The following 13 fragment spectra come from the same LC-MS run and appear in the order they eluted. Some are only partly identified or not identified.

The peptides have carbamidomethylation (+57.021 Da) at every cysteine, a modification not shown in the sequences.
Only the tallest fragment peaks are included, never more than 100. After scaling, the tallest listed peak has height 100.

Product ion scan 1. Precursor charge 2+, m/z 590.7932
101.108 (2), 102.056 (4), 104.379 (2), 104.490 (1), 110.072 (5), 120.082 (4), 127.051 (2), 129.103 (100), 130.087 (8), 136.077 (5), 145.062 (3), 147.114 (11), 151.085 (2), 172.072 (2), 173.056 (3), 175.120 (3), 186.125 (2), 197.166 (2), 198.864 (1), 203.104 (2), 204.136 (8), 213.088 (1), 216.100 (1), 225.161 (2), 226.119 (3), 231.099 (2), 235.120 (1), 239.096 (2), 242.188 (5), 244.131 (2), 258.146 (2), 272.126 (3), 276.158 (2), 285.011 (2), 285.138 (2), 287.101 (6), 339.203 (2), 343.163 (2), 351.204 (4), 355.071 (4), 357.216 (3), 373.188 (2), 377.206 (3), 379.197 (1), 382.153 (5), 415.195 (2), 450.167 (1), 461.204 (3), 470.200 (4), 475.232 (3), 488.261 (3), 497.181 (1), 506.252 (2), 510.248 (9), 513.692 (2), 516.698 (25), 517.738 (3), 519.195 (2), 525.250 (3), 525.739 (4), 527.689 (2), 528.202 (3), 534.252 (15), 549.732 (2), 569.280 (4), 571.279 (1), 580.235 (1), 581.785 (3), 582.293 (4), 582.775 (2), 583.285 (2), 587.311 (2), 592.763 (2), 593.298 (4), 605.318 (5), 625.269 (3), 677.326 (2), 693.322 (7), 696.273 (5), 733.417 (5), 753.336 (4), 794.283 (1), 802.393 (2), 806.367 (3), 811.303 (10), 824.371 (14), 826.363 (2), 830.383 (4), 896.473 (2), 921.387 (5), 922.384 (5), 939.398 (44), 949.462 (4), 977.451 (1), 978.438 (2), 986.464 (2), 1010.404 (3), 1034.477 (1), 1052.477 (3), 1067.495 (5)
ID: LKDAQDHFGK with a sodium ion in place of a proton (+21.982 Da); the site is not settled
Confidence: high
What each peak is:
147.11	y1
204.14	y2
351.20	y3
488.26	y4
625.27	y5
753.34	y6
824.37	y7
939.40	y8
470.20	y8 2+
1067.50	y9
534.25	y9 2+
242.19	b2
357.22	b3
693.32	b6
830.38	b7
977.45	b8
1034.48	b9
517.74	b9 2+
129.10	y1-H2O
130.09	y1-NH3
186.13	y2-H2O
806.37	y7-H2O
921.39	y8-H2O
525.25	y9-H2O 2+
525.74	y9-NH3 2+
225.16	b2-NH3
339.20	b3-H2O
949.46	a8
581.79	prec-H2O 2+
101.11	K immonium
110.07	H immonium
120.08	F immonium
922.38	y8-H2O iso1

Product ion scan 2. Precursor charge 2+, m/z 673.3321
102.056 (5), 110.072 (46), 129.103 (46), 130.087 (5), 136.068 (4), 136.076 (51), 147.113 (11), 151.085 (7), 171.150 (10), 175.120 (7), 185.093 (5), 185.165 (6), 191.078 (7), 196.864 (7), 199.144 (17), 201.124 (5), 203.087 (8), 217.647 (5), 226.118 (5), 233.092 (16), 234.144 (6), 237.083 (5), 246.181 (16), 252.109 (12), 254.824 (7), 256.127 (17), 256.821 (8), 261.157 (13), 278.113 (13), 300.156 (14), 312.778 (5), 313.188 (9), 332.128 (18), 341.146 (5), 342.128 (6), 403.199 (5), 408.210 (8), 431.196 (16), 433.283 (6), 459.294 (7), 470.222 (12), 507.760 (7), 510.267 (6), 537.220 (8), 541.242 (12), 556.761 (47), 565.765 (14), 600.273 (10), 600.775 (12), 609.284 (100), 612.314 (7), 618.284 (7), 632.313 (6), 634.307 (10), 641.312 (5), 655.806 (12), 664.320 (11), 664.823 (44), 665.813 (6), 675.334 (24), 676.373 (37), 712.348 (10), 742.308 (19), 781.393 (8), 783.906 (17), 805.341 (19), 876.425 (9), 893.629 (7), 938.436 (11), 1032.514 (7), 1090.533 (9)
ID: HNRPEIEVDSK with a sodium ion in place of a proton (+21.982 Da); the site is not settled
Confidence: high
What each peak is:
147.11	y1
234.14	y2
470.22	y4
712.35	y6
938.44	y8
252.11	b2
408.21	b3
634.31	b5
876.43	b7
556.76	b9 2+
600.27	b10 2+
129.10	y1-H2O
130.09	y1-NH3
664.32	prec-H2O 2+
102.06	E immonium
110.07	H immonium
600.78	b10 2+ iso1

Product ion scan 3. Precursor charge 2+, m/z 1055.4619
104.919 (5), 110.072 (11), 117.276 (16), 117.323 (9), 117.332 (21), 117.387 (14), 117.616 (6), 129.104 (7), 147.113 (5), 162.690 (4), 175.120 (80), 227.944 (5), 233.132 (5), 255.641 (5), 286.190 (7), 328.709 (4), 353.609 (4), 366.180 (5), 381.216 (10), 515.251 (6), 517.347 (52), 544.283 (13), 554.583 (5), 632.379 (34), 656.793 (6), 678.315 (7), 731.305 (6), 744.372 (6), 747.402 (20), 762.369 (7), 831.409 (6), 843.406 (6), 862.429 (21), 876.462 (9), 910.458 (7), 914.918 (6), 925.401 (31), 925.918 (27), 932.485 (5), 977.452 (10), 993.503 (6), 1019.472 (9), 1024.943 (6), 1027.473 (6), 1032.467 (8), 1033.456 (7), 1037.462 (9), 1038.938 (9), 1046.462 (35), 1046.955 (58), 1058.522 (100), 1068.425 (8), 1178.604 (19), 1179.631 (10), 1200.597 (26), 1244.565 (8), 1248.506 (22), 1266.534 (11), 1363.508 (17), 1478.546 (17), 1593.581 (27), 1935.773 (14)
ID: YPHQQGEAAEDDDDTLKR and a sodium ion in place of a proton (+21.982 Da), position not fixed by the fragments
Confidence: low
What each peak is:
175.12	y1
517.35	y4
632.38	y5
747.40	y6
862.43	y7
977.45	y8
925.40	y16 2+
1248.51	b11
1363.51	b12
1478.55	b13
1593.58	b14
1935.77	b17
286.19	y2-NH3
233.13	a2
1046.46	prec-H2O 2+
1046.96	prec-NH3 2+
110.07	H immonium

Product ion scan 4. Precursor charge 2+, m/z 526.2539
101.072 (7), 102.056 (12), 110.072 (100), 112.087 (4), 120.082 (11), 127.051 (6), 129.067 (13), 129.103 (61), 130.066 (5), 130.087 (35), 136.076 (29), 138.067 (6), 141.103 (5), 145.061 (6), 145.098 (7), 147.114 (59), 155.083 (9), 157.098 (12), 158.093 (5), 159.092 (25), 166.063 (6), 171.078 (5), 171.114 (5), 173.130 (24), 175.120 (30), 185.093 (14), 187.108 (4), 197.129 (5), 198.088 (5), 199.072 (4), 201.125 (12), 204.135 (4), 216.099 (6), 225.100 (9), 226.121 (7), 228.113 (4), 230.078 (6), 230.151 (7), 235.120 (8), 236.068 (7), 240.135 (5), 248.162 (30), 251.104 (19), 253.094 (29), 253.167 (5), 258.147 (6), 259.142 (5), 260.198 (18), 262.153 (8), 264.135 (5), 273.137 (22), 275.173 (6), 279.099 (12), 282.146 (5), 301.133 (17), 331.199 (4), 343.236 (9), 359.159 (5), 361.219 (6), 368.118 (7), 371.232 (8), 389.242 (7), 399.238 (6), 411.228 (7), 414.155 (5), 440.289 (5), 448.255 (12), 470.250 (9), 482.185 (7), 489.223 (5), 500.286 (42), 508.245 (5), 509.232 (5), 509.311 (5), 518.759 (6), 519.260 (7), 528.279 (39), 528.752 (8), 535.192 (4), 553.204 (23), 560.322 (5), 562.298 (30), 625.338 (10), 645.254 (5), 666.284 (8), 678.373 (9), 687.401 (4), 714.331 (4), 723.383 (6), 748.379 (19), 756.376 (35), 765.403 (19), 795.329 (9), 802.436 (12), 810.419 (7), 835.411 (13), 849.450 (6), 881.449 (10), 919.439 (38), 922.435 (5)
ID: AGSSWNSVSR as its M+1 isotope
Confidence: very high
What each peak is:
175.12	y1
262.15	y2
361.22	y3
448.26	y4
562.30	y5
748.38	y6
835.41	y7
129.07	b2
216.10	b3
158.09	y1-NH3
273.14	y5-NH3 2+
198.09	b3-H2O
101.07	a2
112.09	R-NH3 immonium
159.09	W immonium

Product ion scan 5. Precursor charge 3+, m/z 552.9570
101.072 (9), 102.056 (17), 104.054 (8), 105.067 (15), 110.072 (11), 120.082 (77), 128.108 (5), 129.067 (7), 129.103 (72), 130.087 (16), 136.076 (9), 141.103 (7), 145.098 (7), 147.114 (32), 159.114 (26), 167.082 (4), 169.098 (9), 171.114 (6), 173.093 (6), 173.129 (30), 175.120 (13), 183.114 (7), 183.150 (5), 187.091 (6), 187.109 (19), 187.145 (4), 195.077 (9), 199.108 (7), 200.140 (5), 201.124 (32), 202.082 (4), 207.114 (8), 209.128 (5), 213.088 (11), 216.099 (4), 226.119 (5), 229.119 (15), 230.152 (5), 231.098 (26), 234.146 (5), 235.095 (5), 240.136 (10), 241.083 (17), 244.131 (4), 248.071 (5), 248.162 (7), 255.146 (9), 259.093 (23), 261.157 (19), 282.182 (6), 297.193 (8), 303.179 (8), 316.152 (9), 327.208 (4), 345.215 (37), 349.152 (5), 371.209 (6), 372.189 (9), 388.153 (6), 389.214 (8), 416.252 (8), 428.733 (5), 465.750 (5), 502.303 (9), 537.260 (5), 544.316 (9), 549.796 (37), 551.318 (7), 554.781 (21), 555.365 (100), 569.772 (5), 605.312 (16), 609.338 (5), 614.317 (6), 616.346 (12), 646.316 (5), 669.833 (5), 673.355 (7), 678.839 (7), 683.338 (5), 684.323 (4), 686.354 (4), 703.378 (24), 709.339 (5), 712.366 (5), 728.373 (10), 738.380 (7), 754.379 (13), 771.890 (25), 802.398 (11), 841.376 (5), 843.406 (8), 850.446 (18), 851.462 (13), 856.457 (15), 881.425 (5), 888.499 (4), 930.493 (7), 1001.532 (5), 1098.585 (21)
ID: ISVEEPAKEEGAAPTK as its M+1 isotope
Confidence: very high
What each peak is:
147.11	y1
248.16	y2
345.22	y3
416.25	y4
544.32	y6
673.36	y7
802.40	y8
930.49	y9
465.75	y9 2+
1001.53	y10
1098.59	y11
549.80	y11 2+
614.32	y12 2+
678.84	y13 2+
728.37	y14 2+
771.89	y15 2+
201.12	b2
129.10	y1-H2O
130.09	y1-NH3
230.15	y2-H2O
327.21	y3-H2O
605.31	y12-H2O 2+
669.83	y13-H2O 2+
183.11	b2-H2O
282.18	b3-H2O
173.13	a2
240.14	int. AAP
297.19	int. PAK
316.15	int. SVE
102.06	E immonium

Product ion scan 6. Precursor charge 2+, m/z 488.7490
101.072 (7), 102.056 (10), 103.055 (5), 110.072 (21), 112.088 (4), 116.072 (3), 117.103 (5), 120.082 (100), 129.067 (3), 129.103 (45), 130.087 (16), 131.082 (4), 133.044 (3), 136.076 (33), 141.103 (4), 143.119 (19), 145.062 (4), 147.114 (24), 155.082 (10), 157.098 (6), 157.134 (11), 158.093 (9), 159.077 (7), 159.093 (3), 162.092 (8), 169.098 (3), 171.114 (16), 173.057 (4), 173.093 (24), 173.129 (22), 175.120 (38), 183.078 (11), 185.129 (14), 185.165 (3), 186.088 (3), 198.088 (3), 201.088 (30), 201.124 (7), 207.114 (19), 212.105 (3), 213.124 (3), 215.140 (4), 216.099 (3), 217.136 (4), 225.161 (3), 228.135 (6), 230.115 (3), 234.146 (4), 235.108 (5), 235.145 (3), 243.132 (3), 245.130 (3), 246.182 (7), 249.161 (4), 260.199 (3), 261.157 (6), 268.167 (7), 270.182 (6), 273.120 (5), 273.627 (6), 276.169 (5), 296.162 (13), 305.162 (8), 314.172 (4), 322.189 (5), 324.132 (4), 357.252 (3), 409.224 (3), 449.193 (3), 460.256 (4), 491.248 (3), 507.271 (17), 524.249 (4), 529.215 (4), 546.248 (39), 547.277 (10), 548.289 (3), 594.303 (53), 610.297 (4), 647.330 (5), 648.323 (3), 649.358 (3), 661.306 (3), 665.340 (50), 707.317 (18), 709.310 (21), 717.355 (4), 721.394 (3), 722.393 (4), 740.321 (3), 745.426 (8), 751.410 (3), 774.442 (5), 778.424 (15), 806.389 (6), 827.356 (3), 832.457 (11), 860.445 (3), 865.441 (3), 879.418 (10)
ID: GLVCSAVDR
Confidence: moderate
What each peak is:
175.12	y1
460.26	y4
707.32	y6
806.39	y7
171.11	b2
270.18	b3
158.09	y1-NH3
273.12	y2-NH3
143.12	a2
112.09	R-NH3 immonium
133.04	C(cam) immonium

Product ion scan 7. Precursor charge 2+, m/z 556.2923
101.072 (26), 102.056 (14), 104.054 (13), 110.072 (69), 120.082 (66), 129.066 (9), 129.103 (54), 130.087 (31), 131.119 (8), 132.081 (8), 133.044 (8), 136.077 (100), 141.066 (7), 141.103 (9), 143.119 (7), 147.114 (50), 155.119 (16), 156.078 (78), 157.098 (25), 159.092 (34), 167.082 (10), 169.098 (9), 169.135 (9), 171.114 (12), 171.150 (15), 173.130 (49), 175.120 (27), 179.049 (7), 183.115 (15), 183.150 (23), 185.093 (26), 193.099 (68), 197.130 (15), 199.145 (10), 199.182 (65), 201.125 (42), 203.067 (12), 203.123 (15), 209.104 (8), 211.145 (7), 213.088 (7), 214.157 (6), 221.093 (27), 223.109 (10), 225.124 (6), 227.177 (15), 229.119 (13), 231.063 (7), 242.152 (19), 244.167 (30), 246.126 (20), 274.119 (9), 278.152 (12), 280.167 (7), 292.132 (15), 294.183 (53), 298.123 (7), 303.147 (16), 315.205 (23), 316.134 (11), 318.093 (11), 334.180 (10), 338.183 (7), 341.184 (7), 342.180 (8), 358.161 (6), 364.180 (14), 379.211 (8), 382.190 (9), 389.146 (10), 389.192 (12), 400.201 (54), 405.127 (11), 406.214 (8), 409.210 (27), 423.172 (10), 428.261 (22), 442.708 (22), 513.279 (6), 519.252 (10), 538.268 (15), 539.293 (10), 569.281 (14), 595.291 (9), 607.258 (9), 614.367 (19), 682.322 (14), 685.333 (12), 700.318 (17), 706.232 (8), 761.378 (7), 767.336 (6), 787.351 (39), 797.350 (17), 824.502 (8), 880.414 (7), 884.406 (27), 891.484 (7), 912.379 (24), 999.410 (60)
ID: LIPSMYQMK as its M+1 isotope
Confidence: very high
What each peak is:
147.11	y1
278.15	y2
406.21	y3
569.28	y4
700.32	y5
787.35	y6
884.41	y7
442.71	y7 2+
227.18	b2
129.10	y1-H2O
130.09	y1-NH3
389.19	y3-NH3
199.18	a2
298.12	int. PSM-H2O
316.13	int. PSM
423.17	int. MYQ
607.26	int. PSMYQ
101.07	Q immonium
104.05	M immonium
136.08	Y immonium

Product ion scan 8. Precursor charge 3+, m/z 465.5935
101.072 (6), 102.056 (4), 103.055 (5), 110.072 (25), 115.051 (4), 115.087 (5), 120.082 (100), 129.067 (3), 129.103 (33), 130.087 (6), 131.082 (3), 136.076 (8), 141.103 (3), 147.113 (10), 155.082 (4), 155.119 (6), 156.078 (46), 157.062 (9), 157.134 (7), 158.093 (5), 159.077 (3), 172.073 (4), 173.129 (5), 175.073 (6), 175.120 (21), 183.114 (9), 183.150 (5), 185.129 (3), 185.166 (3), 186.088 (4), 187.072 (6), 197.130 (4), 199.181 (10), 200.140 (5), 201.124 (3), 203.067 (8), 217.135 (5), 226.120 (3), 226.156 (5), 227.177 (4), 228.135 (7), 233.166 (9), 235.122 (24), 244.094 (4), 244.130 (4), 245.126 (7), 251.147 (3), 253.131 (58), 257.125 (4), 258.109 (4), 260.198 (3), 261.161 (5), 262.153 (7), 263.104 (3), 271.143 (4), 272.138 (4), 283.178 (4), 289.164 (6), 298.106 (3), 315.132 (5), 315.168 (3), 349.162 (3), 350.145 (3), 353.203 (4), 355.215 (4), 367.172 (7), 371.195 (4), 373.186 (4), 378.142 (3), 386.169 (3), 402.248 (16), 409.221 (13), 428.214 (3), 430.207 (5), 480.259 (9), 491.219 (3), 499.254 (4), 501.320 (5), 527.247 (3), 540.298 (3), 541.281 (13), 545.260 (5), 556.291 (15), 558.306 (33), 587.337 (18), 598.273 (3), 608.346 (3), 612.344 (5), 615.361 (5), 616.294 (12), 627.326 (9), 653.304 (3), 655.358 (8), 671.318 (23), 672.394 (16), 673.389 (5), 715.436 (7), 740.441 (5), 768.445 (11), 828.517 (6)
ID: KPFQGPLFLNPH
Confidence: very high
What each peak is:
156.08	y1
253.13	y2
367.17	y3
480.26	y4
627.33	y5
226.16	b2
251.15	b4 2+
558.31	b5
655.36	b6
768.45	b7
235.12	y2-H2O
349.16	y3-H2O
350.15	y3-NH3
355.22	b3-H2O
540.30	b5-H2O
541.28	b5-NH3
271.14	b5-NH3 2+
373.19	int. PFQ
430.21	int. PFQG
101.07	Q immonium
110.07	H immonium
120.08	F immonium

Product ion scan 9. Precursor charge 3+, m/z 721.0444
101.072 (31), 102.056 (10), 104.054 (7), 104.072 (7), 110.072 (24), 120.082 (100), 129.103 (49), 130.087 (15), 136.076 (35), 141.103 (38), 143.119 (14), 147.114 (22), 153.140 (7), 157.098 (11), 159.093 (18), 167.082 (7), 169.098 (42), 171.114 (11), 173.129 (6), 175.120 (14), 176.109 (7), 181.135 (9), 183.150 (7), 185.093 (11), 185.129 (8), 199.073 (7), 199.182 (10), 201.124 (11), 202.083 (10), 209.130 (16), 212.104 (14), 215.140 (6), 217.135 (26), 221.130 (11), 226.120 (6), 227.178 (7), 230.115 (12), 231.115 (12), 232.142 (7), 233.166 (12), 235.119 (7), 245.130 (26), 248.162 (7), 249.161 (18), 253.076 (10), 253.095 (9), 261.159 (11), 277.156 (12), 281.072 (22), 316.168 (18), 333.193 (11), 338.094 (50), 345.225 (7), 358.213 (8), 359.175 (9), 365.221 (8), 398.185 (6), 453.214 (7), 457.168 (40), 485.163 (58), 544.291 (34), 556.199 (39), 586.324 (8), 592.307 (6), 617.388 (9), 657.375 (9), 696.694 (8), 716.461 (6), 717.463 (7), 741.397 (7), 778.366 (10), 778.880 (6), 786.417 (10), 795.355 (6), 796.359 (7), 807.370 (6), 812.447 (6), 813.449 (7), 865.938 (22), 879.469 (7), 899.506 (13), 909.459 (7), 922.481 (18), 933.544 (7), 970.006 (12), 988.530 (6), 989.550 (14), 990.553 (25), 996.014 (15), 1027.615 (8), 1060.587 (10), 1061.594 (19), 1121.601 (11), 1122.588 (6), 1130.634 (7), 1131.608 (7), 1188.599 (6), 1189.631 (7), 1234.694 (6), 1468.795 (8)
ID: APFLSEDEDKKIELPNWK as its M+2 isotope
Confidence: very high
What each peak is:
147.11	y1
333.19	y2
544.29	y4
657.38	y5
786.42	y6
899.51	y7
865.94	y14 2+
922.48	y15 2+
996.01	y16 2+
696.69	y17 3+
169.10	b2
316.17	b3
129.10	y1-H2O
130.09	y1-NH3
141.10	a2
358.21	int. PFL
398.19	int. PNW
102.06	E immonium
120.08	F immonium
159.09	W immonium

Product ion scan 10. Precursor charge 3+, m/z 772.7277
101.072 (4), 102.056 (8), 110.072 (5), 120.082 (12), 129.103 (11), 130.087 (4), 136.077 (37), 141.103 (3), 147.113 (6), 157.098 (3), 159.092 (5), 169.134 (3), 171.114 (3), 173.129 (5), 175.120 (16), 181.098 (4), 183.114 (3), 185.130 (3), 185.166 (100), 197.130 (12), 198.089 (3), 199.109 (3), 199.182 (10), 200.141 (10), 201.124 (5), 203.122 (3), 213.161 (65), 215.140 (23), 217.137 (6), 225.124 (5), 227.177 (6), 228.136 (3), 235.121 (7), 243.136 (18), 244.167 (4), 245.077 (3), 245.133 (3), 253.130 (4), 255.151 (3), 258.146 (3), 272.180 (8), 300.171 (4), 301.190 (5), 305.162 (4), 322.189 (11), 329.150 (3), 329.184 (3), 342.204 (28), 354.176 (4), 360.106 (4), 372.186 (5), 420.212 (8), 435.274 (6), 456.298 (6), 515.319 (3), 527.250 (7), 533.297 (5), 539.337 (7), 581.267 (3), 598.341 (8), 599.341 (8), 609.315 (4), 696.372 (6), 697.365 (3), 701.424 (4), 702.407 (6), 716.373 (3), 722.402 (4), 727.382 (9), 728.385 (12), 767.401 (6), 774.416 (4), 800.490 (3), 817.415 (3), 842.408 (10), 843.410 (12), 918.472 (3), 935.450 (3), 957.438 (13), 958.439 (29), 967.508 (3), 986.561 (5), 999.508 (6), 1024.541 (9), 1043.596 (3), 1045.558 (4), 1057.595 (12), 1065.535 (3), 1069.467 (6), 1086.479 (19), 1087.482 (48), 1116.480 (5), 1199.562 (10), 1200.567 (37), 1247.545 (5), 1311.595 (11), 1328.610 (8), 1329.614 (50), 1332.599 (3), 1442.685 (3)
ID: NLPHFIYNYQGSLAYIGSEK as its M+2 isotope
Confidence: high
What each peak is:
147.11	y1
420.21	y4
533.30	y5
767.40	y7
967.51	y9
1024.54	y10
228.14	b2
609.32	b5
305.16	b5 2+
722.40	b6
999.51	b8
129.10	y1-H2O
130.09	y1-NH3
258.15	y2-H2O
200.14	a2
101.07	Q immonium
102.06	E immonium
110.07	H immonium
120.08	F immonium
136.08	Y immonium

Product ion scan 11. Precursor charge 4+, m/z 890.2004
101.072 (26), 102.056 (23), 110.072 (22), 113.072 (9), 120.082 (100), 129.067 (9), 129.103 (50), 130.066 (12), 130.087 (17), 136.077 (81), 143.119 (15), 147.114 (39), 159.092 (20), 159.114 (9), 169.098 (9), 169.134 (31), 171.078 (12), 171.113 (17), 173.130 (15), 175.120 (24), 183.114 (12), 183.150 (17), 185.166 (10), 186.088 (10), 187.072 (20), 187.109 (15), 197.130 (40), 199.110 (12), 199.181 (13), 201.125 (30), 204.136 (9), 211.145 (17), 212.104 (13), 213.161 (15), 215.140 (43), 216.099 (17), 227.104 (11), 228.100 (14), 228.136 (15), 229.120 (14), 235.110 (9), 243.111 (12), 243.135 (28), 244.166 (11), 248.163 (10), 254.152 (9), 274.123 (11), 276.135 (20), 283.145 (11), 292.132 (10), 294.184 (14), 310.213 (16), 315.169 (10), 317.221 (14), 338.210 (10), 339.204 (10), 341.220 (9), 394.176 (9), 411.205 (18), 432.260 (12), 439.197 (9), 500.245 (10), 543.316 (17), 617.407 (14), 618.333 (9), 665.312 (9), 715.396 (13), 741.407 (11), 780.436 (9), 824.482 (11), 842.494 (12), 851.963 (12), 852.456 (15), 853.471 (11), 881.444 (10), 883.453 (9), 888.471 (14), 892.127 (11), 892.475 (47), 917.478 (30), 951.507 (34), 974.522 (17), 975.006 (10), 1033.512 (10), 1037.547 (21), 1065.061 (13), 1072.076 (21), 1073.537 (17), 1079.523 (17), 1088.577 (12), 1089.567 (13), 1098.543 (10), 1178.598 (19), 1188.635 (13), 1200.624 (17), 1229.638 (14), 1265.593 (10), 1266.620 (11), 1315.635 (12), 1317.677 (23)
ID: ELLSTYGFDGDNTPVIMGSALM[+15.9949]ALEDKKPEIGK as its M+2 isotope
Confidence: moderate
Also possible: ELLSTYGFDGDN[+0.9840]TPVIMGSALM[+15.9949]ALEDKKPEIGK as its M+1 isotope [very low]
A deamidated peptide is hard to tell from a heavier isotope of the unmodified one.
What each peak is for the first candidate:
147.11	y1
204.14	y2
317.22	y3
159.11	y3 2+
543.32	y5
851.96	y16 2+
917.48	y17 2+
1072.08	y20 2+
243.14	b2
129.10	y1-H2O
130.09	y1-NH3
187.11	y2-NH3
338.21	b3-H2O
102.06	a1
215.14	a2
216.10	int. GSA
310.21	int. PVI
120.08	F immonium
136.08	Y immonium

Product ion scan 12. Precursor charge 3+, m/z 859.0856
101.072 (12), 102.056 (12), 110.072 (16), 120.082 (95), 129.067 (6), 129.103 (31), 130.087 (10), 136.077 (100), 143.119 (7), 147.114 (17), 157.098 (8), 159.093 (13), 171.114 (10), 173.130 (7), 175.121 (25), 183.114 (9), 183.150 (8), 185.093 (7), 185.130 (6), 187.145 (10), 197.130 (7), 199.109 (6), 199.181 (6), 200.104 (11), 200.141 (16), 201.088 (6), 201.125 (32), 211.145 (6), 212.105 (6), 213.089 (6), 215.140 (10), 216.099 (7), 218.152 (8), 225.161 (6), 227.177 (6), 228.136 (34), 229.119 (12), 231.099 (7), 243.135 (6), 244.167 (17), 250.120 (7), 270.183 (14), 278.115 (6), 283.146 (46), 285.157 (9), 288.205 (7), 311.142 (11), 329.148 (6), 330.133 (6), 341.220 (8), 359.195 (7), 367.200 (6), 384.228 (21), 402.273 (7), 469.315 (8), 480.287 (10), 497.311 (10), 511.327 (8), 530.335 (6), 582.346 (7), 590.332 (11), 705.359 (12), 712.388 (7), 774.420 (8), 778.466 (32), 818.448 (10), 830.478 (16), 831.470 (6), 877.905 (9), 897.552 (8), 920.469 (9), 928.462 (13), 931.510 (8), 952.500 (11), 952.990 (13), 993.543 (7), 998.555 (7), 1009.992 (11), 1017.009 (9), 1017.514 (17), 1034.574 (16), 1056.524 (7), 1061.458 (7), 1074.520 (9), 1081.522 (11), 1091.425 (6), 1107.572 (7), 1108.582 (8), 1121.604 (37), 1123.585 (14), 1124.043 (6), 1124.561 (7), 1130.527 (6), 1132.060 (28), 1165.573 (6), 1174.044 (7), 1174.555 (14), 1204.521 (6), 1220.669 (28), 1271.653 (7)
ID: EVAQEYPDVSLDFELLDNTSLR, carrying a sodium ion in place of a proton (+21.982 Da) at an undetermined site
Confidence: low
What each peak is:
175.12	y1
288.21	y2
590.33	y5
705.36	y6
818.45	y7
931.51	y8
928.46	y16 2+
1009.99	y17 2+
1074.52	y18 2+
1174.04	y20 2+
229.12	b2
1165.57	y20-NH3 2+
102.06	a1
201.13	a2
329.15	int. AQE
101.07	Q immonium
120.08	F immonium
136.08	Y immonium
1174.56	y20 2+ iso1

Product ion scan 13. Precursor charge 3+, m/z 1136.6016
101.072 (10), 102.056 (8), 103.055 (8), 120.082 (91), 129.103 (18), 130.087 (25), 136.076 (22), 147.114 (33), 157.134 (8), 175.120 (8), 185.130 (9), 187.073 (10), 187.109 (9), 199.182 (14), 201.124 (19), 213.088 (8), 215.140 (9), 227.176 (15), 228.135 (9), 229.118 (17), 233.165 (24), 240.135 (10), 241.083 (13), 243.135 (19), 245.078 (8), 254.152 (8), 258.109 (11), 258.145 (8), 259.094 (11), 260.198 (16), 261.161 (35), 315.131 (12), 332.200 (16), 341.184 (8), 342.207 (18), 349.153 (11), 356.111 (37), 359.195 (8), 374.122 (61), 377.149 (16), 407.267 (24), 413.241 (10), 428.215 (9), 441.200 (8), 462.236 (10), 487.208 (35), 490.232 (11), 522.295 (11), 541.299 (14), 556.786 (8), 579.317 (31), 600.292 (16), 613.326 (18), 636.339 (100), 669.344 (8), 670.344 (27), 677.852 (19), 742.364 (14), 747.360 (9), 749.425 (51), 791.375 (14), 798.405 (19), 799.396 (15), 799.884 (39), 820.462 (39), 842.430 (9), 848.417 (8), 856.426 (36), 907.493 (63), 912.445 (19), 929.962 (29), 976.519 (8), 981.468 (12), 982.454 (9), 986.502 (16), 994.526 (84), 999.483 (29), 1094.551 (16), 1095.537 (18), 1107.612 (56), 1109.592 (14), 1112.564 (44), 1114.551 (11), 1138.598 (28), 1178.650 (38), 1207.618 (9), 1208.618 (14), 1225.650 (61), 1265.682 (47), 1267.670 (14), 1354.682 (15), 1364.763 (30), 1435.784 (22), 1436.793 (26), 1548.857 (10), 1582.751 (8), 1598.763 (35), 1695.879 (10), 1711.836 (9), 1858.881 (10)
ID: LLDAQEQNSLIEEDIFIAVSALSSAIGGDFIK as its M+1 isotope
Confidence: very high
What each peak is:
147.11	y1
260.20	y2
407.27	y3
522.30	y4
579.32	y5
636.34	y6
749.43	y7
820.46	y8
907.49	y9
994.53	y10
1107.61	y11
1178.65	y12
1265.68	y13
1435.78	y15
227.18	b2
342.21	b3
413.24	b4
541.30	b5
670.34	b6
798.41	b7
912.45	b8
999.48	b9
1112.56	b10
1225.65	b11
1354.68	b12
1598.76	b14
1711.84	b15
129.10	y1-H2O
130.09	y1-NH3
976.52	y10-H2O
981.47	b9-H2O
982.45	b9-NH3
1094.55	b10-H2O
1095.54	b10-NH3
1208.62	b11-NH3
199.18	a2
157.13	int. IA-CO
185.13	int. IA
187.07	int. DA
187.11	int. VS
201.12	int. SL
215.14	int. IE-CO
228.14	int. IGG
229.12	int. LD
233.17	int. IF-CO
240.14	int. AVS-H2O
241.08	int. EE-H2O
243.14	int. IE
245.08	int. ED
258.11	int. QE
258.15	int. AVS
259.09	int. EE
261.16	int. IF
315.13	int. DAQ
332.20	int. FIA
356.11	int. EED-H2O
359.20	int. SALS
374.12	int. EED
377.15	int. GGDF
428.22	int. LDAQ
487.21	int. IEED
101.07	Q immonium
102.06	E immonium
120.08	F immonium
1436.79	y15 iso1

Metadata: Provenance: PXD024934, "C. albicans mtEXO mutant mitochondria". Sample species: Candida albicans. The sample: material: isolated mitochondria; extract: FASP trypsin digest. Digest: trypsin. Data were collected with HCD fragmentation on LTQ Orbitrap Elite.